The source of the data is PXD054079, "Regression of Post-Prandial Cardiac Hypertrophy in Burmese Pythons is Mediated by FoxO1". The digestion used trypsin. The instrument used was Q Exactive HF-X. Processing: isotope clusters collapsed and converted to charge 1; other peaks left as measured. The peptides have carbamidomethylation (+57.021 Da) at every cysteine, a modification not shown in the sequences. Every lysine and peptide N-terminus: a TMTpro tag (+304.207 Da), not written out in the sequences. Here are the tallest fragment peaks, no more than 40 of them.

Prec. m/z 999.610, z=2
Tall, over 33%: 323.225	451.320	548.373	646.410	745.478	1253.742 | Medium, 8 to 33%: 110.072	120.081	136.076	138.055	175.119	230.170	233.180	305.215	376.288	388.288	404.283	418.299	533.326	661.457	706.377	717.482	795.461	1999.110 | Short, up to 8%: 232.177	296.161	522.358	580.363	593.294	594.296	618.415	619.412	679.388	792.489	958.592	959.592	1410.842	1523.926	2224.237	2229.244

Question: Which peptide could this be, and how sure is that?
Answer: VELVPPTPAEIPK, high

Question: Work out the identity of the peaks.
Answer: 296.161 internal PPT; 305.215 tag ion; 376.288 a1+; 404.283 b1+; 451.320 y1+; 533.326 b2+; 548.373 y2+; 593.294 internal PPTPAE; 618.415 a3+; 646.410 b3+; 661.457 y3+; 717.482 a4+; 745.478 b4+; 958.592 y6+; 959.592 y6+ M+1; 1253.742 y9+

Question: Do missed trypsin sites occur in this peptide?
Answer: No missed cleavages.

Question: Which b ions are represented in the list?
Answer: b1, b2, b3 and b4.

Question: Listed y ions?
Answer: y1, y2, y3, y6 and y9.